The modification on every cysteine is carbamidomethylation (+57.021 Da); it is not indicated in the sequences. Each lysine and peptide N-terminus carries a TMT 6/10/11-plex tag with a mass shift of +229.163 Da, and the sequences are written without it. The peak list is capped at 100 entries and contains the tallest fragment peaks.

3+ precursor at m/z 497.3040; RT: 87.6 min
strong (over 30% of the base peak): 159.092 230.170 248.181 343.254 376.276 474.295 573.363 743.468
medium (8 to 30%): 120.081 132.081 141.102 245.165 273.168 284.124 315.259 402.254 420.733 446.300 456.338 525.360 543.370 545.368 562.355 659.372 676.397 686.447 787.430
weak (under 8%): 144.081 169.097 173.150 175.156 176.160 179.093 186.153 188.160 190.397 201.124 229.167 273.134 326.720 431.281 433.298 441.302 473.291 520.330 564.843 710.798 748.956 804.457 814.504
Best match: IMVLGANWK (secure)
Error: +0.6 ppm; Bonds covered: 8 of 8; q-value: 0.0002; Source protein: SEC14-like protein 2 (Sec14l2, Q99J08); Neutral mass: 1488.890 Da; Order taken from the database: none
Peak annotations:
mz,ion
474.295,b2
376.276,y1
230.170,tag ion
573.363,b3
343.254,b1
159.092,imm(W)
743.468,b5
315.259,a1
562.355,y2
545.368,a3
659.372,y3-17
676.397,y3
686.447,b4
273.168,y2-17^2+
446.300,a2
787.430,y5-17
814.504,b6
804.457,y5

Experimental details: Organism(s): Mus musculus. Recorded for this sample: material: liver. The proteins underwent trypsin digestion. Acquisition instrument: Q Exactive HF.